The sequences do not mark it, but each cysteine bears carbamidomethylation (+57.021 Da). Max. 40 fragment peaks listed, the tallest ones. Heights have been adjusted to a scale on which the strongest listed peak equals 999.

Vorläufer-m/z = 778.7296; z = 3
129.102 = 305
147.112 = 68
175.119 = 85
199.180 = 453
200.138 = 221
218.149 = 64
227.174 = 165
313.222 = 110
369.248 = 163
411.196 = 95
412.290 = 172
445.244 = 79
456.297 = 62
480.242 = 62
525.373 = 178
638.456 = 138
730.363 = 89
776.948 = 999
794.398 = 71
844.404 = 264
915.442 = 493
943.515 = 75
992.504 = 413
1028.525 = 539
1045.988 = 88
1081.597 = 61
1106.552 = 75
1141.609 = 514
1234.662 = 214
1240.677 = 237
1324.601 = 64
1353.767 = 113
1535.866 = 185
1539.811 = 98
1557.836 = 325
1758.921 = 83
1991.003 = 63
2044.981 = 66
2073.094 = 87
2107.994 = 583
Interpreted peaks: 147.112 [y1 +K], 218.149 [y2 +A], 480.242 [y4 +FD], 794.398 [y7 +NTV], 992.504 [y9 +PT], 1106.552 [y10 +N], 1324.601 [y12 +AM[Oxidation]], 2107.994 [y20], 227.174 [b2 +LI], 1081.597 [b11], 129.102 [y1-H2O], 200.138 [y2-H2O], 1045.988 [y20-NH3²⁺], 199.180 [a2]
Best match: LIGDAAKNQVAM[Oxidation]NPTNTVFDAK
P(correct): 0.90
Also possible: none in contention
Modifications: oxidation on M12
Chemical formula: C100H164N28O34S
Precursor mass error: -0.7 ppm
Share of listed intensity explained: 33%
Backbone bonds with an ion: 9 of 21
Precursor neutral mass: 2333.167 Da

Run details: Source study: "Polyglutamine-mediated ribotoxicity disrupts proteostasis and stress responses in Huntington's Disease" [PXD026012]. Organisms in this study: Homo sapiens and Mus musculus. Conditions of this sample: method: HCD, Orbitrap MS/MS peak list (MaxQuant). Proteolytic enzyme: trypsin. Peaks come from MaxQuant's processed lists, in which most multiply charged fragments are given as 1+.